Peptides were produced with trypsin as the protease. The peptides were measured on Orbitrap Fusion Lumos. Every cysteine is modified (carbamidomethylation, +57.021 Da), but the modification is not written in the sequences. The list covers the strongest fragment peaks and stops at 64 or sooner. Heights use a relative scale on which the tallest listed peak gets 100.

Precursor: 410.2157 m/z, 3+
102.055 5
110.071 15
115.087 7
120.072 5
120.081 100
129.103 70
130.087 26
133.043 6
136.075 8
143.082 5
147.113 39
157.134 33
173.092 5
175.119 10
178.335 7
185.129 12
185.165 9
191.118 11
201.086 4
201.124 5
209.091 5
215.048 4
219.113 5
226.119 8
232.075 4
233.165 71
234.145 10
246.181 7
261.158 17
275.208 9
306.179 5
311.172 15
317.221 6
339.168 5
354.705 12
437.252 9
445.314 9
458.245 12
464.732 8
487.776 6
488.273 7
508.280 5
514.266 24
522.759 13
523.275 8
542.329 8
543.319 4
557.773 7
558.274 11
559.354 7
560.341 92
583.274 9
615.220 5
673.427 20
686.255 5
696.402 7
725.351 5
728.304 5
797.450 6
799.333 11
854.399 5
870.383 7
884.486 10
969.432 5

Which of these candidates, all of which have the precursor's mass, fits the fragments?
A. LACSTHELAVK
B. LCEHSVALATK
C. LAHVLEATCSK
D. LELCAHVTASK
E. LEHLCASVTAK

Best fit: A

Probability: 0.99
Labelled peaks: 147.113 is y1, 246.181 is y2, 317.221 is y3, 559.354 is y5, 696.402 is y6, 797.450 is y7, 884.486 is y8, 522.759 is y9^2, 558.274 is y10^2, 185.129 is b2, 799.333 is b7, 129.103 is y1-H2O, 130.087 is y1-NH3, 542.329 is y5-NH3, 157.134 is a2, 102.055 is imm. E, 110.071 is imm. H, 133.043 is imm. C(cam)